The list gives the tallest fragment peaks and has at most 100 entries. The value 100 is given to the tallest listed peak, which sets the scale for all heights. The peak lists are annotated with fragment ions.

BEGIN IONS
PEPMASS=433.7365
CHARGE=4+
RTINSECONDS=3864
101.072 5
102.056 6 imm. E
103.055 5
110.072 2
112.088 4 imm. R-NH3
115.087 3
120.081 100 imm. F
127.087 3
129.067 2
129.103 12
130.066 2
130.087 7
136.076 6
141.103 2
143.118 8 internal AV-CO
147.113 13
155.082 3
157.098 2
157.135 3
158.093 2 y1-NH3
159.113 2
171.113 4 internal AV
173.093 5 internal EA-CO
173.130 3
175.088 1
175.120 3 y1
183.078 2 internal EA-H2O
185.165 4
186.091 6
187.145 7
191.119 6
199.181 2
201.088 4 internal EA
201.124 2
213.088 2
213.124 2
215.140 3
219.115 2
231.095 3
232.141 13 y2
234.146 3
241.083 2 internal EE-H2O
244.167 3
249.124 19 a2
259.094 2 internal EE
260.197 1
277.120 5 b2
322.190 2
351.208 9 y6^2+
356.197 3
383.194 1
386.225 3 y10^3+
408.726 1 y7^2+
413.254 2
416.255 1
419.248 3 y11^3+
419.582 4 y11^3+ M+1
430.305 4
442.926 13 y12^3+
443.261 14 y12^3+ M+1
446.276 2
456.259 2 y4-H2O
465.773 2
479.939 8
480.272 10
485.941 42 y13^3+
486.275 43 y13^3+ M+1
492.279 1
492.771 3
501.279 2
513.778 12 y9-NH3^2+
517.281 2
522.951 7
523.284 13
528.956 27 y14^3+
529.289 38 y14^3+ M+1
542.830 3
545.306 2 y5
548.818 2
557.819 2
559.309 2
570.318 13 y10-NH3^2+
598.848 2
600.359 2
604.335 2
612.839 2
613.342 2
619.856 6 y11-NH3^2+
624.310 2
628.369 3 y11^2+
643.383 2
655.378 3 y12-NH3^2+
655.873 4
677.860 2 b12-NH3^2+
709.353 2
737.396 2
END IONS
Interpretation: FEEAVIARDRALEGR - firm
Formula: C74H122N24O24 | Calculated mass: 1730.9064 Da | Error: +6.1 ppm | Share of listed intensity explained: 66% | Taxon: Homo sapiens | Neutral mass: 1730.917 Da

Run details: Biological source: Homo sapiens. Recorded for this sample: method: Q Exactive, LC-MS/MS. Enzyme: trypsin. The peptide ions were fragmented by HCD.